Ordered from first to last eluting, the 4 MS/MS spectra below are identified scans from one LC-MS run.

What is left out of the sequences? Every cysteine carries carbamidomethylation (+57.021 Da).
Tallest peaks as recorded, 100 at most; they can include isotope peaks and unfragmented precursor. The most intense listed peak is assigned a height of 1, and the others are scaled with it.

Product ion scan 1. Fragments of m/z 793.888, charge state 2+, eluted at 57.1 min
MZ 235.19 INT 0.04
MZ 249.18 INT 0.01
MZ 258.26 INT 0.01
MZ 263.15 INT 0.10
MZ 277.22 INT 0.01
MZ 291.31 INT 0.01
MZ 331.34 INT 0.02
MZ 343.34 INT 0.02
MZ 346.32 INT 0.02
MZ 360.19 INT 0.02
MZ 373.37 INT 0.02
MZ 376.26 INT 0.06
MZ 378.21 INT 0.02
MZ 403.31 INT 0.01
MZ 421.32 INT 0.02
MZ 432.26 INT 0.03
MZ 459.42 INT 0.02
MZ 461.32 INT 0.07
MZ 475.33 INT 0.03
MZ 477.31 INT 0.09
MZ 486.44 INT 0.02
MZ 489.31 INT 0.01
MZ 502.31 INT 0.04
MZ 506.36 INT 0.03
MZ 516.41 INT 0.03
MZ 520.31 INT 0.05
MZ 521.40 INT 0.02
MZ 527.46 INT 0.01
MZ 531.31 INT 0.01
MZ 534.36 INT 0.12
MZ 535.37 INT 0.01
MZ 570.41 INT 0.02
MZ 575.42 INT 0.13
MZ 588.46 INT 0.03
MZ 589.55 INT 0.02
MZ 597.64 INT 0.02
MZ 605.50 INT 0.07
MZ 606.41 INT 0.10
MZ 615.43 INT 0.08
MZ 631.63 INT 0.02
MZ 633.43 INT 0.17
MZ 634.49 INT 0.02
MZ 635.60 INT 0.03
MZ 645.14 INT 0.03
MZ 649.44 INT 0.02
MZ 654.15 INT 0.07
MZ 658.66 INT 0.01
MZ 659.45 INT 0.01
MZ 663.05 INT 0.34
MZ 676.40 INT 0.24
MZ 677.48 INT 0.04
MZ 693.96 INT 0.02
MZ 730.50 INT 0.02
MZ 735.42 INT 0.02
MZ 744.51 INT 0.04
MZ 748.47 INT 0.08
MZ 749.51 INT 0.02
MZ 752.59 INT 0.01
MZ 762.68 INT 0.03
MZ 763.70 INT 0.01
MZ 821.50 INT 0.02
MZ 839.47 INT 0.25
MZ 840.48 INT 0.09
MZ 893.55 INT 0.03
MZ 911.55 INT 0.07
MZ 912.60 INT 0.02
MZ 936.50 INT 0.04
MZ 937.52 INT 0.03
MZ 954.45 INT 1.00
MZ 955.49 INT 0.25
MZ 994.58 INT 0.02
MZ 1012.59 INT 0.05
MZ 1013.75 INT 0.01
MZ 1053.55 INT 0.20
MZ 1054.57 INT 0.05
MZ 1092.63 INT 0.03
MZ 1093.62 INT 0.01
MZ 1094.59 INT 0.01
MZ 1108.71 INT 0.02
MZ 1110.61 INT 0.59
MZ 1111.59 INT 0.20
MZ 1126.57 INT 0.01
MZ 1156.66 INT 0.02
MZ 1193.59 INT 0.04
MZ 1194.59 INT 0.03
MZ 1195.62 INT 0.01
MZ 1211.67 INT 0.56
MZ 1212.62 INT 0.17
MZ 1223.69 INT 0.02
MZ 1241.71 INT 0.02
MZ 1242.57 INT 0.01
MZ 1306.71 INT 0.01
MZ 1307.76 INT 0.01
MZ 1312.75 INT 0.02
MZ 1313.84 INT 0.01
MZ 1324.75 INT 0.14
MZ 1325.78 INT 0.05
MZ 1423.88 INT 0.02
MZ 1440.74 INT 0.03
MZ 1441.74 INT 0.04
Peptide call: VYITGVDYTNDAQK (prob. 99%)
Modified residues: none
Peak labels: 235.19 [a2], 263.15 [b2], 346.32 [y3], 376.26 [b3], 459.42 [b4-18], 461.32 [y4], 477.31 [b4], 506.36 [a5], 516.41 [b5-18], 534.36 [b5], 535.37 [b5 isotope], 575.42 [y5], 605.50 [a6], 606.41 [y11^2], 615.43 [b6-18], 633.43 [b6], 634.49 [b6 isotope], 663.05 [y12^2], 676.40 [y6], 677.48 [y6 isotope], 744.51 [y13^2], 748.47 [b7], 749.51 [b7 isotope], 821.50 [y7-18], 839.47 [y7], 840.48 [y7 isotope], 893.55 [b8-18], 911.55 [b8], 912.60 [b8 isotope], 936.50 [y8-18], 954.45 [y8], 955.49 [y8 isotope], 1012.59 [b9], 1013.75 [b9 isotope], 1053.55 [y9], 1054.57 [y9 isotope], 1092.63 [y10-18], 1108.71 [b10-18], 1110.61 [y10], 1111.59 [y10 isotope], 1193.59 [y11-18], 1211.67 [y11], 1212.62 [y11 isotope], 1241.71 [b11], 1242.57 [b11 isotope], 1312.75 [b12], 1313.84 [b12 isotope], 1324.75 [y12], 1325.78 [y12 isotope], 1440.74 [b13]

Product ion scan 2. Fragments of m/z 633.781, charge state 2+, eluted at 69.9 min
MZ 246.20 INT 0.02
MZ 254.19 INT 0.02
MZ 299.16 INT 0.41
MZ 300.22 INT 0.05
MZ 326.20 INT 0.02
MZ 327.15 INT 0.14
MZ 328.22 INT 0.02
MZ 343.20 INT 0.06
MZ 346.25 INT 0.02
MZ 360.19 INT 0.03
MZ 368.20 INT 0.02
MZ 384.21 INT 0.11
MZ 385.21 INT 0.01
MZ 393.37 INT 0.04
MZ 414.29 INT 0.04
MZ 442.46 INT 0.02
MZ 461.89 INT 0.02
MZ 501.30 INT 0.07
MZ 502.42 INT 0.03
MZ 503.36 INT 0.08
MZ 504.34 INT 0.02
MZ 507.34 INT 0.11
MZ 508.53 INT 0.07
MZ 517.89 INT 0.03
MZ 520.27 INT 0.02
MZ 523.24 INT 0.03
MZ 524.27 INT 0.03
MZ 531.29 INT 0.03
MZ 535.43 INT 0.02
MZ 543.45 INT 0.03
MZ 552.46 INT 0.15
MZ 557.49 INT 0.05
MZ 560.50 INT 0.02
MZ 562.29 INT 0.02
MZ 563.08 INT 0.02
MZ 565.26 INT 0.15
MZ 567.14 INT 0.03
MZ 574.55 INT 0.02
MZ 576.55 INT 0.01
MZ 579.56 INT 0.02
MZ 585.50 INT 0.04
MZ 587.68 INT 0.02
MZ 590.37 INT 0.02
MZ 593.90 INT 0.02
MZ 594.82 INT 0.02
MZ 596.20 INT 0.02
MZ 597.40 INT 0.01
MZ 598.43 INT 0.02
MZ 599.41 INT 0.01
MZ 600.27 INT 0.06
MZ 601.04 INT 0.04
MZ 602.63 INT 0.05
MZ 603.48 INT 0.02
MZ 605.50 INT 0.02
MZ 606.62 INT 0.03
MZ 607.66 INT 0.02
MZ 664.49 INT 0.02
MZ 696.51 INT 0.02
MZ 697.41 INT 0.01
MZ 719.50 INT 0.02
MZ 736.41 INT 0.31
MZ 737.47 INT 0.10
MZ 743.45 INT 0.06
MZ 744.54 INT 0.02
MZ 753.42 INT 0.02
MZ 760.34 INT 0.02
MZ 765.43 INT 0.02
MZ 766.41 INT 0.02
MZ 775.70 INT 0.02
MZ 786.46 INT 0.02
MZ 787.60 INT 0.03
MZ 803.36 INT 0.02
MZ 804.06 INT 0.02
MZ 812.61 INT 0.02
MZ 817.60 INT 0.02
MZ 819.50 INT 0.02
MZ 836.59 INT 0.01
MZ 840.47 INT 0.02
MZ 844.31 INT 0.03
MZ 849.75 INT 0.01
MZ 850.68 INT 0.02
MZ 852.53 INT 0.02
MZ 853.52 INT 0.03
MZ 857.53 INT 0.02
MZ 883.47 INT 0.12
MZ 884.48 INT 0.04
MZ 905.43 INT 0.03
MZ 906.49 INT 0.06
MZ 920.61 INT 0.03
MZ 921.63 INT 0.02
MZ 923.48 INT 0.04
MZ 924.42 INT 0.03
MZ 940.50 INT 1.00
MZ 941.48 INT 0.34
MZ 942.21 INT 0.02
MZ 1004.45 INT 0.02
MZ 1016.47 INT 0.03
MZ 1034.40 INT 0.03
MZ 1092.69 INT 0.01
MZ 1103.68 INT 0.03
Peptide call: YYGFNDNFAR (prob. 99%)
Modified residues: none
Peak labels: 299.16 [a2], 327.15 [b2], 384.21 [b3], 385.21 [b3 isotope], 393.37 [y3], 503.36 [a4], 507.34 [y4], 531.29 [b4], 552.46 [y9^2], 736.41 [y6], 737.47 [y6 isotope], 760.34 [b6], 883.47 [y7], 884.48 [y7 isotope], 923.48 [y8-17], 924.42 [y8-17 isotope], 940.50 [y8], 941.48 [y8 isotope]

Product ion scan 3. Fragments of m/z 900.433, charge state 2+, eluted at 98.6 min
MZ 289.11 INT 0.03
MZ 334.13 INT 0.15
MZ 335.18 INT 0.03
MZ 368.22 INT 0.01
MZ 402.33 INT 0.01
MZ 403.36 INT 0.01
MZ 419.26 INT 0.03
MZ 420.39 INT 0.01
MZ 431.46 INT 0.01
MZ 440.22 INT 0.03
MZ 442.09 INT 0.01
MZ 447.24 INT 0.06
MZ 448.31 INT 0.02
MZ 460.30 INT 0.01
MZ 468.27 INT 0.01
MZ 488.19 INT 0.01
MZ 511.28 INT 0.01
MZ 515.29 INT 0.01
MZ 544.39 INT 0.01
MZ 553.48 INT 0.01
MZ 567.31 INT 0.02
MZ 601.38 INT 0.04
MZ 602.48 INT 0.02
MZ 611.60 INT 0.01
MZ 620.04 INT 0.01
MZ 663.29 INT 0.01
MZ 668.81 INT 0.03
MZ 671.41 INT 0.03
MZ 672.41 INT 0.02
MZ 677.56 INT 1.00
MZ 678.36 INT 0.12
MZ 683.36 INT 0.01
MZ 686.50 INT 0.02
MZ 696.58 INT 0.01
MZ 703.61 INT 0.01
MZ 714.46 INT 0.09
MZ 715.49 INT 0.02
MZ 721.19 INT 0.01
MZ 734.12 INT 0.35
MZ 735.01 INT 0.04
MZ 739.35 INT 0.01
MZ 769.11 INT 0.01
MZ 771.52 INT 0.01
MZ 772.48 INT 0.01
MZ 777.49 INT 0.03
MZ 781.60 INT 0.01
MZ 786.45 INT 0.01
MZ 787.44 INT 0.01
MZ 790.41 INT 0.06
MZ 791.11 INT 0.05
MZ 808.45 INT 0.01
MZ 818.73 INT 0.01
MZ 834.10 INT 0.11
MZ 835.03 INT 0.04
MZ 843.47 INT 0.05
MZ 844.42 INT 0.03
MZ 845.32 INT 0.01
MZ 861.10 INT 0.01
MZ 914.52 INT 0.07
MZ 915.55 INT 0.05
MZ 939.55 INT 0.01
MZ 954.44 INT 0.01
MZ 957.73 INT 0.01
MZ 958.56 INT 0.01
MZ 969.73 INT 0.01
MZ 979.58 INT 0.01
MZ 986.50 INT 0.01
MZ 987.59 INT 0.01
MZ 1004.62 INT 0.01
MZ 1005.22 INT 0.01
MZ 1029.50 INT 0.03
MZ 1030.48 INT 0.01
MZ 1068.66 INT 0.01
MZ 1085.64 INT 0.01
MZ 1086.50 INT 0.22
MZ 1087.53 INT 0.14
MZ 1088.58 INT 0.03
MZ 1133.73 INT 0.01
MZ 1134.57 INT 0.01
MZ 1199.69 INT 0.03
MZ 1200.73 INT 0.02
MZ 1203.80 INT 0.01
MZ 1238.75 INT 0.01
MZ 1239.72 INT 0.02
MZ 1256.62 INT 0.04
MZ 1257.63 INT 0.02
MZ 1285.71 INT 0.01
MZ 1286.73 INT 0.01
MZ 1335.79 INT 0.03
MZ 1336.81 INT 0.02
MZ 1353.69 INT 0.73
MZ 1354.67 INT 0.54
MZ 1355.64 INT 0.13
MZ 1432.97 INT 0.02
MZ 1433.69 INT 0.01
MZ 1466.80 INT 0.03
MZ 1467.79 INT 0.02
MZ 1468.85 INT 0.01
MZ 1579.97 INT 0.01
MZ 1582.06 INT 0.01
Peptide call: GYIIPGIGDAGDRFFSD (prob. 99%)
Modified residues: none
Peak labels: 334.13 [b3], 419.26 [a4], 447.24 [b4], 448.31 [b4 isotope], 601.38 [b6], 671.41 [y5], 672.41 [y5 isotope], 677.56 [y13^2], 686.50 [a7], 714.46 [b7], 715.49 [b7 isotope], 734.12 [y14^2], 834.10 [b16^2], 843.47 [y7], 844.42 [y7 isotope], 914.52 [y8], 915.55 [y8 isotope], 1029.50 [y9], 1030.48 [y9 isotope], 1086.50 [y10], 1087.53 [y10 isotope], 1199.69 [y11], 1200.73 [y11 isotope], 1256.62 [y12], 1257.63 [y12 isotope], 1335.79 [y13-18], 1336.81 [y13-18 isotope], 1353.69 [y13], 1354.67 [y13 isotope], 1466.80 [y14], 1467.79 [y14 isotope]

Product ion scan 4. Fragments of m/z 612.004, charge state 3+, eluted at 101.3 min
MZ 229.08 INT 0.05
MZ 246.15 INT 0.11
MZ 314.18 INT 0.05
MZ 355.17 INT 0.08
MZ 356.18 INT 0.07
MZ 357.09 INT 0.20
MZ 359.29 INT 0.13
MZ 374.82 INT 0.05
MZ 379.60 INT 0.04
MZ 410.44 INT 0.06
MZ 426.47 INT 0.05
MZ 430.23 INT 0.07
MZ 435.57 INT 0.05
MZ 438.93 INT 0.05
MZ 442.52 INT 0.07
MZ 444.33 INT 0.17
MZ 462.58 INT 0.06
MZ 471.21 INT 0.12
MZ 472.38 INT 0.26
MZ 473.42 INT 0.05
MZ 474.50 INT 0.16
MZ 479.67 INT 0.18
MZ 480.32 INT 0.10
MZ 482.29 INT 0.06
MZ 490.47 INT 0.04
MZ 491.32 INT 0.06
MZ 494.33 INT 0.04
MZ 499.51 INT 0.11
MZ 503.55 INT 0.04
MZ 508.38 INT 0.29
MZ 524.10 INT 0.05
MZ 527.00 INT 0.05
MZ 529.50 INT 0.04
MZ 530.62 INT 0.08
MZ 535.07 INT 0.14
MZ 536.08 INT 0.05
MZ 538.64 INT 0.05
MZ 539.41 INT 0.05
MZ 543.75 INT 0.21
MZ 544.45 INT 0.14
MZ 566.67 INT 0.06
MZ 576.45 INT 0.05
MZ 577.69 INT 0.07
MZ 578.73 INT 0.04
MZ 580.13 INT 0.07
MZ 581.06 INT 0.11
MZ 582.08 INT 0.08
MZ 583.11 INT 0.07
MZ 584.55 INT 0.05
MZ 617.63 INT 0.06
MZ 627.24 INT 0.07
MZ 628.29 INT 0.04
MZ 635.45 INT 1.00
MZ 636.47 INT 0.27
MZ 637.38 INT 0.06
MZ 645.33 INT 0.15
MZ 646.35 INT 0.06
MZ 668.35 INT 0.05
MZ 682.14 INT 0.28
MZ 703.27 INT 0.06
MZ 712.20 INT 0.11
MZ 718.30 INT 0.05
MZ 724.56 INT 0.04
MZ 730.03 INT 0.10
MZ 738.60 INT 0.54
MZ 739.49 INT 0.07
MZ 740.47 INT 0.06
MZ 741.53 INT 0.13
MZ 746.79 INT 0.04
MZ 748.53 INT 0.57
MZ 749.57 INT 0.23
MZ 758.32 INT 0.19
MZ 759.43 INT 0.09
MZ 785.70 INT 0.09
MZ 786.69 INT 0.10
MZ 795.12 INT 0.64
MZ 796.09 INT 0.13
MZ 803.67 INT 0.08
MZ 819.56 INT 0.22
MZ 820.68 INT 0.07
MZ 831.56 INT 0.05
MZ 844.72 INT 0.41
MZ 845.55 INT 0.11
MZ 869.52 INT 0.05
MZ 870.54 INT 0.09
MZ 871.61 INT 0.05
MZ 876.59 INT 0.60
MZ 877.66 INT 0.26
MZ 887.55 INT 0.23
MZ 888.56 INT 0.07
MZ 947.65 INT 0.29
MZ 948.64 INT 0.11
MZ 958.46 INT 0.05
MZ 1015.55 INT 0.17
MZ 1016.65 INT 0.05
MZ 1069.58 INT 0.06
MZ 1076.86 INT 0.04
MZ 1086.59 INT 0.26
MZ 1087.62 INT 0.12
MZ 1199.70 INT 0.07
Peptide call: LDNSSQLEAGALYLLVK (prob. 99%)
Modified residues: none
Peak labels: 229.08 [b2], 246.15 [y2], 359.29 [y3], 430.23 [b4], 438.93 [y8^2], 444.33 [b8^2], 472.38 [y4], 473.42 [y4 isotope], 474.50 [y9^2], 479.67 [b9^2], 499.51 [b10-18^2], 508.38 [b10^2], 543.75 [b11^2], 635.45 [y5], 636.47 [y5 isotope], 645.33 [b6], 646.35 [b6 isotope], 682.14 [b13^2], 738.60 [b14^2], 748.53 [y6], 749.57 [y6 isotope], 758.32 [b7], 759.43 [b7 isotope], 795.12 [b15^2], 803.67 [y15^2], 819.56 [y7], 820.68 [y7 isotope], 844.72 [b16^2], 876.59 [y8], 877.66 [y8 isotope], 887.55 [b8], 888.56 [b8 isotope], 947.65 [y9], 948.64 [y9 isotope], 958.46 [b9], 1015.55 [b10], 1016.65 [b10 isotope], 1086.59 [b11], 1087.62 [b11 isotope], 1199.70 [b12]

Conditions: Species in the dataset: Mesomycoplasma hyopneumoniae 232 and Mycoplasma feriruminatoris. Washed cell pellets lysed in urea or SDS (FASP) buffer, reduced, alkylated, digested with Lys-C then trypsin, C18 desalted; nanoLC C18 120 min gradient on LTQ-Orbitrap Velos Pro, positive DDA top-20 CID. Sample details: strain: 232; material: cells; medium: Hayflick medium without glucose with 0.5% sodium pyruvate; time: 48 h growth. Enzyme: trypsin. The fragmentation method was CID, and the measurements were made on LTQ Orbitrap Velos. MS2 resolution: low (0.5 m/z tolerance).